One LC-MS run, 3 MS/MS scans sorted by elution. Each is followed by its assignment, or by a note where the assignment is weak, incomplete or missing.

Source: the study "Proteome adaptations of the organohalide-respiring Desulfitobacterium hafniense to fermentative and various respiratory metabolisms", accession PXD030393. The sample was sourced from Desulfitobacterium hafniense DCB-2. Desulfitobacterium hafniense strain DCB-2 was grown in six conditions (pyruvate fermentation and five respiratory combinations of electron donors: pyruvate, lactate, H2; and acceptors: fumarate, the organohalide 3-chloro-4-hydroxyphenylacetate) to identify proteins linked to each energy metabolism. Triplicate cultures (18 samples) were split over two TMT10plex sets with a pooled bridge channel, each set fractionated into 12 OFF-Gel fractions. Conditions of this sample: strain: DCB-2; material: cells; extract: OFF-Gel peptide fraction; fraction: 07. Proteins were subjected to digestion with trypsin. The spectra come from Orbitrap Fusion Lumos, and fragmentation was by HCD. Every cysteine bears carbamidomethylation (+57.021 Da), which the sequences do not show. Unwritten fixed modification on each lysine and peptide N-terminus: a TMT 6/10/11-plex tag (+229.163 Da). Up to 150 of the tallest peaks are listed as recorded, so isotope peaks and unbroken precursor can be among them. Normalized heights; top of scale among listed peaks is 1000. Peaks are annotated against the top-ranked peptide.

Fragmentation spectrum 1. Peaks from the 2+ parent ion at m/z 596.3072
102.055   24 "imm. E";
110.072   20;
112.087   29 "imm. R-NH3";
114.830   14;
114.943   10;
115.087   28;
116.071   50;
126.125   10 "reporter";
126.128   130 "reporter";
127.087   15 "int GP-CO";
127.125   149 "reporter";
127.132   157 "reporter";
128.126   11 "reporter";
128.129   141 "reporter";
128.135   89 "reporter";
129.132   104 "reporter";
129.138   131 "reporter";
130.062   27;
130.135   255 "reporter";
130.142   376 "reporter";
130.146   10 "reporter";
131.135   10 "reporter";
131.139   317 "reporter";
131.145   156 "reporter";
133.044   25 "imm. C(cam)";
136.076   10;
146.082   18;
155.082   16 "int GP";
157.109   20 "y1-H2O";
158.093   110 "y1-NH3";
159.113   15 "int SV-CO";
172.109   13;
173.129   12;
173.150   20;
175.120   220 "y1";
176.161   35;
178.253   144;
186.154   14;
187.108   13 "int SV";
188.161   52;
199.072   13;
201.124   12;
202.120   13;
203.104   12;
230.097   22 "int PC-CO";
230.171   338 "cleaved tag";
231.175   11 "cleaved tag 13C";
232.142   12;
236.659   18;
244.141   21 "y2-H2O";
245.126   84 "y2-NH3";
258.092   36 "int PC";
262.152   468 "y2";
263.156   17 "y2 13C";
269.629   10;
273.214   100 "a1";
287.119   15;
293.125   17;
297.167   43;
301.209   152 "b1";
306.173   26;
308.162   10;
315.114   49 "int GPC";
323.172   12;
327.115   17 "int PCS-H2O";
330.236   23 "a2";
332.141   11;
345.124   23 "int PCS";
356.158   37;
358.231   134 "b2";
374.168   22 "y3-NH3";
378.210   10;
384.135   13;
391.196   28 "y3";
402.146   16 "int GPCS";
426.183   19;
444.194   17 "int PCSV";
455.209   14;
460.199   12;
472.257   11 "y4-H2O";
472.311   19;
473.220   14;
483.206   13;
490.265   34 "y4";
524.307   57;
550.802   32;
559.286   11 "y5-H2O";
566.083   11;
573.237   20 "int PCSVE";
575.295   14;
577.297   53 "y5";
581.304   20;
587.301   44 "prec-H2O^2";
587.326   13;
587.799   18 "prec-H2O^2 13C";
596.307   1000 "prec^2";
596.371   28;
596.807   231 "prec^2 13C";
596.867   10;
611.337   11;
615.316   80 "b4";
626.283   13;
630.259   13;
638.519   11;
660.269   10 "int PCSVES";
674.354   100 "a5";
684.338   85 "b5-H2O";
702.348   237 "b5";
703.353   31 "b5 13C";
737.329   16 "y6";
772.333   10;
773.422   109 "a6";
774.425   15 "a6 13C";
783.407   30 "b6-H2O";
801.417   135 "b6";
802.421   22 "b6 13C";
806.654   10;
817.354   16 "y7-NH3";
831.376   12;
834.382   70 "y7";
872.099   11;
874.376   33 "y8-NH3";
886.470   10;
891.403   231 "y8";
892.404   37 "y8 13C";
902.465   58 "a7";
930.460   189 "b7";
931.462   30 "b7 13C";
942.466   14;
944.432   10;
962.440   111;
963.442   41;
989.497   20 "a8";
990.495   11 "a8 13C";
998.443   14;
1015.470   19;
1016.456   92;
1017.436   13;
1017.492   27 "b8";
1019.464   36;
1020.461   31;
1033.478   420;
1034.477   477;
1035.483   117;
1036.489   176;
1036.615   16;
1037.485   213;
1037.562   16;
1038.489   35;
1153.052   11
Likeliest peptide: AGPCSVESR
P(correct): 99%
PTMs: only the fixed ones
Mass error: +6.9 ppm

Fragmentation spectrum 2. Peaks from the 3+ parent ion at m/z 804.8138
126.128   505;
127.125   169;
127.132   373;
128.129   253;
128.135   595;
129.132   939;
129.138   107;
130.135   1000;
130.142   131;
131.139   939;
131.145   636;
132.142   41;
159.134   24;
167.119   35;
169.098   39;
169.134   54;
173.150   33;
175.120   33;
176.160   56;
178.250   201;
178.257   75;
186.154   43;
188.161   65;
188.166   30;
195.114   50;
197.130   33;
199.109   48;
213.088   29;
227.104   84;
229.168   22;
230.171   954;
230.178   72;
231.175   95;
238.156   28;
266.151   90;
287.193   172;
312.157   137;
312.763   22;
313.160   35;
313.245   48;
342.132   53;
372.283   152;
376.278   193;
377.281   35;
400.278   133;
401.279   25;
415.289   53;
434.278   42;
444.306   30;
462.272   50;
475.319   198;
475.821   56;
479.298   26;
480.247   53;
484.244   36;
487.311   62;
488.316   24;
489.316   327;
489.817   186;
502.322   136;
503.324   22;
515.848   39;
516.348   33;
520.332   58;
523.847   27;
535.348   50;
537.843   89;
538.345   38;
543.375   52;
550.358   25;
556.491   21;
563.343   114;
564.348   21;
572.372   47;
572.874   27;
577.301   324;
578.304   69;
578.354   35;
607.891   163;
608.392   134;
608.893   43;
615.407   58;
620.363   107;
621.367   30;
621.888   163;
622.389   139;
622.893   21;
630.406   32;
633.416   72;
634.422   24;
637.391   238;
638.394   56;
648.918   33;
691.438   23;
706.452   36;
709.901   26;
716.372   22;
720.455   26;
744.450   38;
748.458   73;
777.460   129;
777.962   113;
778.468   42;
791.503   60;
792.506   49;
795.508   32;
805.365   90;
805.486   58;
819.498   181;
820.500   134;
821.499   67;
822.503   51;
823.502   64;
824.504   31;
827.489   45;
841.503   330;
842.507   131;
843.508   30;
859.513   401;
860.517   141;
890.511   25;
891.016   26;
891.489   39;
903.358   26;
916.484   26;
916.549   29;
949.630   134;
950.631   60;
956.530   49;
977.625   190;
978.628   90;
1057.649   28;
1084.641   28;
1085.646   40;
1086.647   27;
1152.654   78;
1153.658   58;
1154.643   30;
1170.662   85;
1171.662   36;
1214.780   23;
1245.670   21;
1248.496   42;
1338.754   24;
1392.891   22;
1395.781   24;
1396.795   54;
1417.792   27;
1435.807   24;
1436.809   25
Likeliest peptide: none found

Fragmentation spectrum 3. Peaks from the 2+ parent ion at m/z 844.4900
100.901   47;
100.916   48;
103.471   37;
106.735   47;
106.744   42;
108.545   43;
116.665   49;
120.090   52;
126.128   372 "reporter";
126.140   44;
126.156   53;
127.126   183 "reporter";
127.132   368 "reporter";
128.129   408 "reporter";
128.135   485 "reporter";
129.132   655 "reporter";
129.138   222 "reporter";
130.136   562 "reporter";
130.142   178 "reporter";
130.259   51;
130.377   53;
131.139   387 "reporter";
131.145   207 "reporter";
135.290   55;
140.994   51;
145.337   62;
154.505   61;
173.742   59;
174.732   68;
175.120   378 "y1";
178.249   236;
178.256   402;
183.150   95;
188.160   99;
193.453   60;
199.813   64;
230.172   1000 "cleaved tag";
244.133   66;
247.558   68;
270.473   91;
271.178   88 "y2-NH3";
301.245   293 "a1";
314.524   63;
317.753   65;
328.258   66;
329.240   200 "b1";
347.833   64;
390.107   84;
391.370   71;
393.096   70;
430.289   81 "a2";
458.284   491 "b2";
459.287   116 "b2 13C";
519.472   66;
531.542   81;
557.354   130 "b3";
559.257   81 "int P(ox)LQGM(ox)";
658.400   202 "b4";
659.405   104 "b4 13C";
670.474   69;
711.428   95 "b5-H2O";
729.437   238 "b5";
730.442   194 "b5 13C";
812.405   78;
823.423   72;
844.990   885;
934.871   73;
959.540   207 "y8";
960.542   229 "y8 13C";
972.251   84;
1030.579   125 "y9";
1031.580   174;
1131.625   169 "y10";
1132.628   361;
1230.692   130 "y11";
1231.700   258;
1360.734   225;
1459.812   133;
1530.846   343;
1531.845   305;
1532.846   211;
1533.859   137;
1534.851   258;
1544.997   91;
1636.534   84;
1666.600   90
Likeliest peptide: VEVTAP(ox)LQGM(ox)ILR
P(correct): 70%
Could also be: none of these - 30%